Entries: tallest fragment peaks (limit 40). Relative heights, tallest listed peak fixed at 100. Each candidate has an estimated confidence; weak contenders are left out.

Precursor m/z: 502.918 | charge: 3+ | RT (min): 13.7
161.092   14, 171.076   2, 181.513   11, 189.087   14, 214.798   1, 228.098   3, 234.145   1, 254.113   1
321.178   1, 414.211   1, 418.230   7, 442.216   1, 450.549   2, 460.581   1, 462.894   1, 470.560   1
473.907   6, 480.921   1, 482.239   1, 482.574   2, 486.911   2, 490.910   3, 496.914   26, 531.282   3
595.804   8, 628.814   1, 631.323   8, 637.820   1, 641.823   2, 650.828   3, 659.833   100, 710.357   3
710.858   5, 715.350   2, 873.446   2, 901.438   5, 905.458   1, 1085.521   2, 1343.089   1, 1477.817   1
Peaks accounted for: 234.145 y2; 321.178 y3; 161.092 y3^2; 418.230 y4; 905.458 y9; 531.282 y10^2; 595.804 y11^2; 631.323 y12^2; 659.833 y13^2; 710.357 y14^2; 473.907 y14^3; 189.087 b2; 650.828 y13-18^2; 171.076 b2-18; 228.098 b3-18; 496.914 parent-18^3; 414.211 int(GAER); 710.858 y14^2 isotope
Possible sequences:
1) STGAERPSTTTPSSK | very strong
Chemical formula: C60H103N19O26 | Intensity explained: 81% | Bond coverage: 9 of 14 | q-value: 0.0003 | Observed mass: 1505.732 Da | Residues whose order the peaks leave open: P7-T11, S14-K15

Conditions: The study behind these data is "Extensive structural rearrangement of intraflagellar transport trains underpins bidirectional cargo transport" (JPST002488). The sample was prepared from Chlamydomonas reinhardtii. Conditions of this sample: strain: CC-4422 (dhc1b-3, mt+); genotype: dhc1b-3 temperature-sensitive dynein-2 heavy chain mutant; material: cilia; treatment: 34 °C for 10 hours, in situ DSSO cross-linking; medium: Tris-acetate-phosphate (TAP); extract: DSSO cross-linked peptides, size exclusion chromatography fraction; fraction: SEC B12. Digestion of the proteins employed trypsin. What were the spectra measured on? Orbitrap Eclipse.